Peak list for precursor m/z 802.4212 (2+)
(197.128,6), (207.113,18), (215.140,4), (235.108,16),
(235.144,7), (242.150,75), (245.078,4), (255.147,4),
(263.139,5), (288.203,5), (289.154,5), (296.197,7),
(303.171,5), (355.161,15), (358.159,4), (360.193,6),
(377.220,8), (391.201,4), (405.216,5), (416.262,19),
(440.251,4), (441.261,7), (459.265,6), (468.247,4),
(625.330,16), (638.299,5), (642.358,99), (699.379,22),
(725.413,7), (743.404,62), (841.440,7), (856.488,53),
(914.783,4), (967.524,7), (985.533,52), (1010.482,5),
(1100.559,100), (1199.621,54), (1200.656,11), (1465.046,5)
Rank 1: GLAYVDELTPEQIR (confidence 0.99)
Mods: none
Precursor mass error: +1.6 ppm
Share of listed intensity explained: 85%
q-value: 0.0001
Observed mass: 1602.828 Da
Assignments: y_2 at 288.203 | y_3 at 416.262 | y_5 at 642.358 | y_6 at 743.404 | y_7 at 856.488 | y_8 at 985.533 | y_9 at 1100.559 | y_10 at 1199.621 | b_3 at 242.150 | b_4 at 405.216 | y_5-NH3 at 625.330 | y_8-H2O at 967.524 | a_4 at 377.220 | int LT-H2O at 197.128 | int AY-CO at 207.113 | int LT at 215.140 | int AY at 235.108 | int YV-CO at 235.144 | int DE at 245.078 | int YV at 263.139 | int PEQ at 355.161 | int DEL at 358.159 | int PEQI at 468.247

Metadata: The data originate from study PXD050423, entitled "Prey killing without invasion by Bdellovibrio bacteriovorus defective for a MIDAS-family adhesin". Peptides were produced with trypsin as the protease. Instrument = Q Exactive; fragmentation = HCD.